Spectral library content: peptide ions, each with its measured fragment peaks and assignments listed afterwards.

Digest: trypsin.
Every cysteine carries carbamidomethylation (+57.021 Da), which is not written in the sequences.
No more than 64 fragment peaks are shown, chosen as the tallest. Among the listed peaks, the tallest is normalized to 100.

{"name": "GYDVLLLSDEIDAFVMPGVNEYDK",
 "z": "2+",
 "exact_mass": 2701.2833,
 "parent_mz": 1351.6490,
 "msms": {"193.097": [3, "a2"],"262.140": [2, "y2"],"272.172": 2,"326.245": [2, "int(VLL)"],"328.186": [2, "int(DVL)"],"336.119": [10, "b3"],"385.208": 2,"404.183": 2,"407.197": [3, "y3-18"],"425.206": [3, "y3"],"431.182": 3,"435.189": [6, "b4"],"441.272": [2, "int(DVLL)"],"449.203": 5,"488.284": 2,"497.231": 3,"498.292": 2,"503.251": 5,"516.279": 2,"520.278": [5, "a5"],"536.240": [2, "y4-18"],"544.277": 3,"548.274": [8, "b5"],"554.247": [2, "y4"],"559.312": 2,"603.316": 2,"616.337": 3,"633.364": [4, "a6"],"660.296": [3, "int(PGVNEY)"],"661.359": [13, "b6"],"668.288": [12, "y5"],"748.391": 2,"767.358": [2, "y6"],"774.441": [6, "b7"],"775.328": 7,"776.320": 3,"793.343": 3,"824.380": [5, "y7"],"825.397": 2,"865.409": 2,"903.424": [4, "y8-18"],"904.415": [6, "y8-17"],"906.382": 2,"921.432": [100, "y8"],"996.448": 2,"1034.475": [2, "y9-18"],"1052.475": [44, "y9"],"1068.584": 2,"1105.555": [3, "b10"],"1111.480": 4,"1151.537": [13, "y10"],"1153.563": 2,"1182.516": 4,"1298.612": [12, "y11"],"1369.648": [9, "y12"],"1484.675": [16, "y13"],"1597.763": [6, "y14"],"1726.790": [2, "y15"],"1727.820": 2,"1750.723": 3,"1841.825": [5, "y16"],"1928.859": [14, "y17"],"2041.947": [5, "y18"],"2294.974": 3}}
Est. probability: 0.99